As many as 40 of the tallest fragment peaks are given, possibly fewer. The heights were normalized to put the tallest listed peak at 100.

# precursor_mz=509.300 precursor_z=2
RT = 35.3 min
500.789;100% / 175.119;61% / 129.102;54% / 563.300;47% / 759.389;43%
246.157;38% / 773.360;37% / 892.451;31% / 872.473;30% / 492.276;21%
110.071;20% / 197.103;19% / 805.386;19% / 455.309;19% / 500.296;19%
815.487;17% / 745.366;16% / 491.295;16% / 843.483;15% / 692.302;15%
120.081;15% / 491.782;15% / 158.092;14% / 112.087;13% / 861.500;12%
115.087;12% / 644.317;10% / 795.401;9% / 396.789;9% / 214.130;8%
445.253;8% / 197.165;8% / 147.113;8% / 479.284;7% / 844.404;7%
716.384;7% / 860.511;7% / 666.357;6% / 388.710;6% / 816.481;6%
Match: KLGRPSGFR
Confidence: very strong
Modifications: none
Monoisotopic mass: 1016.5879 Da
Explained intensity: 49%
Bonds covered: 4 of 8
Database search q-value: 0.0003
Taxon: Dehalobacter restrictus
Residues the ladder does not order: G3-R4, P5-F8
Ion assignments:
112.09,immonium R-NH3
120.08,immonium F
158.09,y1-NH3
175.12,y1
388.71,y7^2
445.25,y8^2
455.31,b4
500.30,precursor-H2O^2
500.79,precursor-NH3^2
563.30,y5
759.39,y7-NH3
815.49,a8
843.48,b8
872.47,y8-NH3
Probably mixed in: GRIEGMEAR, charge 2, m/z 509.76; its peaks: b2 214.13, y2 246.16, b6 644.32, y6 692.30, b7 773.36, y7 805.39, b8 844.40

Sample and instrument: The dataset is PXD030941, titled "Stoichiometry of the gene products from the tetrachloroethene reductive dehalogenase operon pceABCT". Sample: Dehalobacter restrictus. The proteins were cleaved with trypsin. Setup: Orbitrap Exploris 480, HCD.